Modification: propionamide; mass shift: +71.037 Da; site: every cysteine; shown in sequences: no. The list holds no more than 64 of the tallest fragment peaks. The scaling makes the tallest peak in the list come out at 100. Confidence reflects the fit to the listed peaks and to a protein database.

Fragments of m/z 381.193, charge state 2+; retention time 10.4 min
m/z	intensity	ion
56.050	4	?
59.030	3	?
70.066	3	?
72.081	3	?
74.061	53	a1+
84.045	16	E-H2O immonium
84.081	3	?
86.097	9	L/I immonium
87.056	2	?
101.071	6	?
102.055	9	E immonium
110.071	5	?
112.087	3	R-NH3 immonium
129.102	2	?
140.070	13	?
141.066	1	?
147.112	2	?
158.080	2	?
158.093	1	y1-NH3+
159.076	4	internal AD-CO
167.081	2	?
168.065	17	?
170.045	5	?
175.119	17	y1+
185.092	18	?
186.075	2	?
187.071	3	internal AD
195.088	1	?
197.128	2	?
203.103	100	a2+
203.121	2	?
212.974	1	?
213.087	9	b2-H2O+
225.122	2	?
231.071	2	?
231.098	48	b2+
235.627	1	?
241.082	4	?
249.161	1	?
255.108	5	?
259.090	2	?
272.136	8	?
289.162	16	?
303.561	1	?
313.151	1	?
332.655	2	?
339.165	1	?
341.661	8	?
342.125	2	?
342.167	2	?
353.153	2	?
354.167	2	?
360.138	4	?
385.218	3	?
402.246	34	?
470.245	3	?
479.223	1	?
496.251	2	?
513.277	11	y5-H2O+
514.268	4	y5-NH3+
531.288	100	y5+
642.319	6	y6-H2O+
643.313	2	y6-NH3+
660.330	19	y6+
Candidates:
- TEADGLR [60%]
Observed mass: 760.371 Da

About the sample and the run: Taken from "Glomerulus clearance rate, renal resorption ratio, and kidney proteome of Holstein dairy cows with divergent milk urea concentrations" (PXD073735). The analysed material came from Bos taurus. The proteins had been digested by trypsin. MS instrument: Q Exactive HF.